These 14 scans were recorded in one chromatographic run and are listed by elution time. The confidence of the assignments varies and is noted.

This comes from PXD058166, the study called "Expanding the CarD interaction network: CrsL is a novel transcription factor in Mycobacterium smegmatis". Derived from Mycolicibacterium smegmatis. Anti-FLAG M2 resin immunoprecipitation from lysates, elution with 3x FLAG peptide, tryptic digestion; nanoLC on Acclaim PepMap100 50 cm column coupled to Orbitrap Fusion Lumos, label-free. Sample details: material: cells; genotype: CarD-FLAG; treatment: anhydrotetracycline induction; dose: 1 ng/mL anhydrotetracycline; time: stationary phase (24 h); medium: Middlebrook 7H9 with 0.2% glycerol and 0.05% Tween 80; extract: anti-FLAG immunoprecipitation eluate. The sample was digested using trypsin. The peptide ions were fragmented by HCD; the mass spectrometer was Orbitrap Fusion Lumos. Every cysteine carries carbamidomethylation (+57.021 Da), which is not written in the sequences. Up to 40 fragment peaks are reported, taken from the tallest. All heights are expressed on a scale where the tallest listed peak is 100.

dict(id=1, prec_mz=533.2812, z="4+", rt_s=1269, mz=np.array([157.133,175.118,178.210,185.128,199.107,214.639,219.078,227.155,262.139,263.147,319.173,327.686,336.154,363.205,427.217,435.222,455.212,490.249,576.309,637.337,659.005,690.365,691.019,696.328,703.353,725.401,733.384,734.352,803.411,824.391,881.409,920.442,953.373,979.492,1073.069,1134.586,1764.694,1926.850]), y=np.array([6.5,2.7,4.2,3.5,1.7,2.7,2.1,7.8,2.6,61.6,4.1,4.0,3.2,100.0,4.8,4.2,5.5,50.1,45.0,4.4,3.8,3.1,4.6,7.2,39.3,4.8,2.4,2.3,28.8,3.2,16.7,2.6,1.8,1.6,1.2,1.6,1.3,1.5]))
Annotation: 175.118: y1 +R, 214.639: y3^2 +RP, 327.686: y5^2 +PE, 725.401: y6 +A, 363.205: y6^2, 576.309: y10^2, 690.365: y12^2 +LD, 803.411: y14^2 +PE, 263.147: b4^2, 979.492: b8, 490.249: b8^2, 703.353: b12^2, 637.337: y5-17, 319.173: y5-17^2, 1134.586: y10-17, 734.352: b6-17, 199.107: int PT, 427.217: int LDPT, 455.212: int DPEL
Call: RPRDPELDPTLDAPERPR (90%)
Order not shown by the fragments: R1-D4, P5-E6, L7-D8, P9-D12, P14-E15, R16-P17

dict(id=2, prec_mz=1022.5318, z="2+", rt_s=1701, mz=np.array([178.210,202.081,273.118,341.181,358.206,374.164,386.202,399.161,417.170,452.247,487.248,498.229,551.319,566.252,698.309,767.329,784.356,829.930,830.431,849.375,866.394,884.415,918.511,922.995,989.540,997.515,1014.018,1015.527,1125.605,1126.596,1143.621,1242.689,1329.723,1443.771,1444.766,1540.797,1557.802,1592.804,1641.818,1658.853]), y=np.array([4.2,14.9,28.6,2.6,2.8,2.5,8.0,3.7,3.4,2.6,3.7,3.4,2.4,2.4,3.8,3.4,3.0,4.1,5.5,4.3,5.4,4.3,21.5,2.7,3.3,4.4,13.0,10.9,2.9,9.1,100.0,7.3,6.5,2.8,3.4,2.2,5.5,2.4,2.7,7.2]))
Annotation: 452.247: y4, 551.319: y5 +V, 918.511: y8 +PNR, 989.540: y9 +A, 1143.621: y11 +PG, 1242.689: y12 +V, 1329.723: y13 +S, 1443.771: y14 +N, 1557.802: y15 +N, 1658.853: y16 +T, 829.930: y16^2, 202.081: b2 +SN, 273.118: b3 +A, 386.202: b4 +I, 487.248: b5 +T, 1592.804: b16, 1125.605: y11-18, 1126.596: y11-17, 1641.818: y16-17, 698.309: b7-17, 784.356: b8-18, 358.206: a4, 1014.018: parent-17^2, 341.181: int SVPG, 417.170: int TNNS, 830.431: y16^2 13C, 1444.766: y14 13C
Call: SNAITNNSVPGAPNRVSFAK (99%)
Protein: DNA-directed RNA polymerase subunit beta (rpoB, P60281) | Order not shown by the fragments: S1-N2, P10-G11, P13-R15, S17-K20

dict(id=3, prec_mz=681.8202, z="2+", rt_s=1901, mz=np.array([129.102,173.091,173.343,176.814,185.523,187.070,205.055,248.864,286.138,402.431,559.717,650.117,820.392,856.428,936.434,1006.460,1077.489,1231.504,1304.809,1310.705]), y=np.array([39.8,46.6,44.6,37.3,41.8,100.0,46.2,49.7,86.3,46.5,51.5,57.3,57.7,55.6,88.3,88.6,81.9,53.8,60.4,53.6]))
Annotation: 820.392: y8, 1006.460: y10 +GE, 1077.489: y11 +A, 187.070: b2 +DA, 286.138: b3 +V
Call: DAVAGEADLGGTMR (90%)
Protein: CTP synthase (pyrG, A0QYQ7) | Order not shown by the fragments: D1-A2, G5-E6, A7-R14

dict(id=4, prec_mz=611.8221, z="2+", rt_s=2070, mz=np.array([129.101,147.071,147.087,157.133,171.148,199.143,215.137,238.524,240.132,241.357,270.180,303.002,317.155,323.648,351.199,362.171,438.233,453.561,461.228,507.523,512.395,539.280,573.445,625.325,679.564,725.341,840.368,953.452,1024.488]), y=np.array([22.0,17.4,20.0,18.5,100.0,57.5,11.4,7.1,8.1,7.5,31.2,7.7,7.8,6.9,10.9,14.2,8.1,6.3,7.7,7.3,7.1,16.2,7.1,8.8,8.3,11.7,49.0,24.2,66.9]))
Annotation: 351.199: y3 +FGK, 438.233: y4 +S, 539.280: y5 +T, 725.341: y7 +AD, 840.368: y8 +D, 953.452: y9 +I, 1024.488: y10 +A, 199.143: b2 +VV, 270.180: b3 +A, 129.101: y1-18, 171.148: a2
Call: VVAIDADTSFGK (99%)
Protein: CobQ/CobB/MinD/ParA nucleotide binding domain-containing protein (MSMEG_0053, A0QNI4) | Order not shown by the fragments: A6-D7, F10-K12

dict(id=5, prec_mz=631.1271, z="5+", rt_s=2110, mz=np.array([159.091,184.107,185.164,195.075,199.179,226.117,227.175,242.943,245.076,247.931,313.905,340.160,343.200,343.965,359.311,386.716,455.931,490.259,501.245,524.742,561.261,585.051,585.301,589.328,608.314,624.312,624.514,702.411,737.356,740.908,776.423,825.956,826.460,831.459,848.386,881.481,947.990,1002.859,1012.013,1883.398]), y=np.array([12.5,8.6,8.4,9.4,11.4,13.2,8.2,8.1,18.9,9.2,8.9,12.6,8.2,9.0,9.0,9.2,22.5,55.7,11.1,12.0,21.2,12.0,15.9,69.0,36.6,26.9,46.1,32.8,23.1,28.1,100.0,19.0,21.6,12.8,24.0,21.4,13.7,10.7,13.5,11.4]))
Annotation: 490.259: y4, 589.328: y5 +V, 702.411: y6 +I, 455.931: y12^3, 740.908: y13^2 +D, 776.423: y14^2 +A, 825.956: y15^2 +V, 947.990: y17^2 +DE, 1012.013: y19^2 +GA, 608.314: y28^5, 340.160: b3 +NPQ, 881.481: y16-18^2, 195.075: b2-17, 184.107: a2, 199.179: int II-28, 226.117: int PQ, 227.175: int II, 245.076: int DE, 501.245: int PQFQ, 826.460: y15^2 13C
Call: NPQFQTVKDAGADEVADAHVDKIIVTQNK (90%)
Protein: Extracellular solute-binding protein, family protein 5, putative (MSMEG_0643, A0QQ65) | Order not shown by the fragments: P2-Q3, F4-A10, G11-A12, D13-E14, A18-I23, T26-K29

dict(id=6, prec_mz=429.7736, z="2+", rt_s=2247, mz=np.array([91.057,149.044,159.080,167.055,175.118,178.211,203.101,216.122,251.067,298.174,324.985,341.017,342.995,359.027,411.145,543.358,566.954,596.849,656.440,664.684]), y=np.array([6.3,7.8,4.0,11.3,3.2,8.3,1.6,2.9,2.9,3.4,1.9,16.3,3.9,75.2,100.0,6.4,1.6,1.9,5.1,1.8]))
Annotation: 175.118: y1 +R, 543.358: y5, 656.440: y6 +L, 203.101: b2 +TT, 298.174: b3-18
Call: TTLLALAR (90%)
Order not shown by the fragments: L4-A7

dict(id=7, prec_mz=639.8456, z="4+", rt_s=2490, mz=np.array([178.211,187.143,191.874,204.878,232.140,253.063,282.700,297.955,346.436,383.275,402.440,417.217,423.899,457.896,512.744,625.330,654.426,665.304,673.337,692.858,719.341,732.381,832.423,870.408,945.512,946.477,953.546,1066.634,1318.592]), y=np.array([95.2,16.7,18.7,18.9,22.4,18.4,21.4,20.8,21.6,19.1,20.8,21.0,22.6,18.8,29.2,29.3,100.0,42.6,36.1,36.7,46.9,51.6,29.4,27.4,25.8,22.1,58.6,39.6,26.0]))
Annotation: 719.341: y7, 832.423: y8 +L, 945.512: y9 +L, 692.858: b14^2
Call: KLGADKGMQIGLDGVQLLGGHGYTK (60%)

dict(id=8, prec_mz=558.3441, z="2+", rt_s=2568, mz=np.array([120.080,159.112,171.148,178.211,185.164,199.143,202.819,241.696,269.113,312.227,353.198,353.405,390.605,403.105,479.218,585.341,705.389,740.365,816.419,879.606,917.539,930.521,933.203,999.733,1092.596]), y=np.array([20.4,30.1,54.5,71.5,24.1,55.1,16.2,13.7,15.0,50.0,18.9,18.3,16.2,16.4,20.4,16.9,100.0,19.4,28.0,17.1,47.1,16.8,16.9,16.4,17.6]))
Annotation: 705.389: y6, 353.198: y6^2, 917.539: y8 +IV, 199.143: b2 +VV, 312.227: b3 +I, 171.148: a2
Call: VVIVPGLQYK (90%)
Protein: Dehydrogenase (MSMEG_0737, A0QQF5) | Order not shown by the fragments: P5-K10

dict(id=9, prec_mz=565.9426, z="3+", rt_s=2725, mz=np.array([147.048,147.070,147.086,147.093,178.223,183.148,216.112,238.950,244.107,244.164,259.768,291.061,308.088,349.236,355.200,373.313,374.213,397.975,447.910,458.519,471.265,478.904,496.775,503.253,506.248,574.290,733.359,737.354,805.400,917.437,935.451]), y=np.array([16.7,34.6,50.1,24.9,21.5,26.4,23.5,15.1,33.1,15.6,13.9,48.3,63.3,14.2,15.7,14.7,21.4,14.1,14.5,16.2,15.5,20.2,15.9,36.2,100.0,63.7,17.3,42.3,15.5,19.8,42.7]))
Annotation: 374.213: y3 +AQR, 503.253: y4 +E, 574.290: y5 +A, 737.354: y6 +Y, 935.451: y8 +PT, 244.107: b2 +GW, 917.437: y8-18, 216.112: a2
Call: GWPIGSYPTYAEAQR (90%)
Order not shown by the fragments: G1-W2, P3-Y7, P8-T9, A13-R15

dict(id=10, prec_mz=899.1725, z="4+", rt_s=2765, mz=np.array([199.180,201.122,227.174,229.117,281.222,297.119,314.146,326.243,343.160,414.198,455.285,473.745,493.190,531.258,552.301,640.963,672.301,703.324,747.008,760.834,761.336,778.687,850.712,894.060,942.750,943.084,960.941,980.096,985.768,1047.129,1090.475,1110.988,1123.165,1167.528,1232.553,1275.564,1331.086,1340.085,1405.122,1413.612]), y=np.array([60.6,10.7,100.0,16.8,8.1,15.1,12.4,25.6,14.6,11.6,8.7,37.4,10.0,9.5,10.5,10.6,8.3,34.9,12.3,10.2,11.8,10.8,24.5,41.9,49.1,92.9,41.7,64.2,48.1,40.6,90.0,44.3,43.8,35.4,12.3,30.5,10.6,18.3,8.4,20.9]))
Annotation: 473.745: y8^2, 531.258: y9^2 +D, 703.324: y13^2, 760.834: y14^2 +D, 1110.988: y21^2, 1167.528: y22^2 +I, 778.687: y22^3, 1275.564: y24^2 +SE, 850.712: y24^3, 1340.085: y25^2 +E, 1413.612: y26^2 +F, 942.750: y26^3, 1047.129: y29^3 +NAQ, 1123.165: y31^3 +VE, 227.174: b2 +IL, 326.243: b3 +V, 455.285: b4 +E, 1331.086: y25-18^2, 552.301: b5-17, 199.180: a2, 201.122: int VE-28, 229.117: int VE, 314.146: int NAQ, 343.160: int VEN, 414.198: int VENA, 493.190: int FESE, 761.336: y14^2 13C, 943.084: y26^3 13C
Call: ILVENAQFESEIDADAAKEDAASDDERTAAWGR (90%)
Protein: ATP synthase epsilon chain (atpC, A0R1Z9) | Order not shown by the fragments: N5-Q7, S10-E11, D13-E19, A21-D24, E26-R33

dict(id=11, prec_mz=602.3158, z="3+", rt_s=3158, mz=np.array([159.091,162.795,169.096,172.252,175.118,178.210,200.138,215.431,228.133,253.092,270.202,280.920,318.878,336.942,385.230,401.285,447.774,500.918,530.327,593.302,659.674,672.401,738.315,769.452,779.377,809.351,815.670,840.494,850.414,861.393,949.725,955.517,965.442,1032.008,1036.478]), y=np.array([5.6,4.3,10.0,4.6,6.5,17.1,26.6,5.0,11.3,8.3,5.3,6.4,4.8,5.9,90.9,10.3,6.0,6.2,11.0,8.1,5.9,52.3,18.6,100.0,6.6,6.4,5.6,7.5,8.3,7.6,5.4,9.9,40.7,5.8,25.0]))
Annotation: 175.118: y1 +R, 401.285: y3 +IL, 530.327: y4 +E, 672.401: y6 +AA, 769.452: y7 +P, 385.230: y7^2, 840.494: y8 +A, 955.517: y9 +D, 228.133: b2 +NI, 593.302: b5 +IHD, 779.377: b6 +W, 850.414: b7 +A, 965.442: b8 +D, 1036.478: b9 +A, 200.138: a2, 169.096: int AP, 253.092: int HD, 159.091: W immonium
Call: NIIHDWADAPAAEILR (99%)
Order not shown by the fragments: N1-I2, I3-D5

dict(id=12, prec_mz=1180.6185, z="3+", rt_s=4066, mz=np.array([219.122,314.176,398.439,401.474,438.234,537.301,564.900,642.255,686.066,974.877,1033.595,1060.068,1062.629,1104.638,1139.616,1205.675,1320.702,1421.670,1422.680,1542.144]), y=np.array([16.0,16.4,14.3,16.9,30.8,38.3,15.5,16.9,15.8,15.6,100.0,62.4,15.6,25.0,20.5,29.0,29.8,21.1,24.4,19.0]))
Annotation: 1033.595: y9, 1104.638: y10 +A, 1205.675: y11 +T, 1320.702: y12 +D, 1060.068: y20^2, 1421.670: b14, 438.234: int PPSGV, 537.301: int PPSGVV, 1422.680: b14 13C
Call: AHGGELVLGEEVTEPPSGVVVYDTAPTALLSIYR (60%)

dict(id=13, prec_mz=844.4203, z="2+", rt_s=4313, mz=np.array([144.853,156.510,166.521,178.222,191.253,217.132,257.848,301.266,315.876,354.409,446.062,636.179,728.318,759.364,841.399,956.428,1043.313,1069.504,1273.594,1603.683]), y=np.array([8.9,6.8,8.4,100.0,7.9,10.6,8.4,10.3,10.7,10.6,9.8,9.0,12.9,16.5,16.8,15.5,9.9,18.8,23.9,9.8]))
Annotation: 728.318: y6, 841.399: y7 +L, 956.428: y8 +D, 1069.504: y9 +L, 1273.594: y11 +GF, 759.364: y13^2 +PF
Call: LGPFGFLDLSEYSSR (90%)
Protein: Carboxylic ester hydrolase (MSMEG_3667, A0QYI2) | Order not shown by the fragments: L1-G2, P3-F4, G5-F6, S10-R15

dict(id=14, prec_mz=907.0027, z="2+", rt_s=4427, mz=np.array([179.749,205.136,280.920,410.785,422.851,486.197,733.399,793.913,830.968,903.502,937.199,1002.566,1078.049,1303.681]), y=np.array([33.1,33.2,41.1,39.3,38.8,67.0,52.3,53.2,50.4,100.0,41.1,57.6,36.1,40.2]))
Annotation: 733.399: y7, 903.502: y9 +GL, 1002.566: y10 +V, 1303.681: y13 +SDV, 793.913: y15^2 +PW, 486.197: int PWSD
Call: LIPWSDVVGLSFPVGAR (90%)
Order not shown by the fragments: P3-W4, S5-V7, G9-L10, S11-R17